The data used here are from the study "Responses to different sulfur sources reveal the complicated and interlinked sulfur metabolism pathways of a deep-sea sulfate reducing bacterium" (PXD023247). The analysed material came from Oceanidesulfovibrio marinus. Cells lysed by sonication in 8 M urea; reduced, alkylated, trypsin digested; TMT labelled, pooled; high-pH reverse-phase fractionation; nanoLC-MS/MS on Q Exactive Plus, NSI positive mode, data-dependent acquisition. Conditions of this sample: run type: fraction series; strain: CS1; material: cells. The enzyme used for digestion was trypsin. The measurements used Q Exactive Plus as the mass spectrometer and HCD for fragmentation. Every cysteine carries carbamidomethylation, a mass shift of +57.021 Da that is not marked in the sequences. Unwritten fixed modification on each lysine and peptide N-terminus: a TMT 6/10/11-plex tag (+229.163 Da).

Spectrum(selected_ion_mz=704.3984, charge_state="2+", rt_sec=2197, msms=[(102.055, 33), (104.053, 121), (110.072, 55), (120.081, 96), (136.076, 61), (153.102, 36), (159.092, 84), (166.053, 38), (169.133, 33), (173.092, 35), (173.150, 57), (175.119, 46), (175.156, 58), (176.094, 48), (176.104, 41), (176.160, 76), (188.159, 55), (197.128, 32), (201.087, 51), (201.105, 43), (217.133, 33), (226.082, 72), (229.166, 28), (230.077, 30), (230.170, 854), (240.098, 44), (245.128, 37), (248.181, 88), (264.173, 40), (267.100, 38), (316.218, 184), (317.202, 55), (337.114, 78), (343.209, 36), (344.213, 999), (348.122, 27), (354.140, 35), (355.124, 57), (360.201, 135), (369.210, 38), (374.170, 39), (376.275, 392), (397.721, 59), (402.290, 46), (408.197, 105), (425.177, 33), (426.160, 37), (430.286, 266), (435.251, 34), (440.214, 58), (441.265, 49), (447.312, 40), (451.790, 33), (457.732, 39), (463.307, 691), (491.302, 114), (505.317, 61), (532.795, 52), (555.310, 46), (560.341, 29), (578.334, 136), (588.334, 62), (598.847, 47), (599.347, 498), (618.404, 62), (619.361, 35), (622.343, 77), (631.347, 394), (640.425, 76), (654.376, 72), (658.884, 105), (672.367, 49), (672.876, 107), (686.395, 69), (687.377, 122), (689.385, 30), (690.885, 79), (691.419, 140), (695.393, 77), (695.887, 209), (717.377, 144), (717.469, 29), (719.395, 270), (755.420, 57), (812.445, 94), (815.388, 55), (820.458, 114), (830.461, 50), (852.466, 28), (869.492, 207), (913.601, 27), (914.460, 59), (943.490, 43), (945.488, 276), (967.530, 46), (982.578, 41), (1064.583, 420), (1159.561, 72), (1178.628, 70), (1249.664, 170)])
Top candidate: NPFQ[+0.9840]LDSK
P(correct): 0.99
Mods: deamidation on Q4
Elemental formula: C58[13C]8H104N12[15N]2O19
Share of listed intensity explained: 47%
Backbone bonds with an ion: 7 of 7
Source protein: Pyruvate:ferredoxin oxidoreductase (nifJ, A0ABX6NC80)
Observed mass: 1406.782 Da
Residues whose order the peaks leave open: none
Peak assignments: immonium F (120.081) | whole tag (230.170) | a1 (316.218) | b1 (344.213) | internal PFQ[+0.9840] (374.170) | y1 (376.275) | b2 (441.265) | y2 (463.307) | y7²⁺ (532.795) | a3 (560.341) | y3 (578.334) | b3 (588.334) | a4 (689.385) | y4 (691.419) | precursor-H2O²⁺ (695.393) | precursor-NH3²⁺ (695.887) | b4 (717.377) | b5-H2O (812.445) | y5 (820.458) | b5 (830.461) | b6 (945.488) | y6 (967.530) | y7 (1064.583)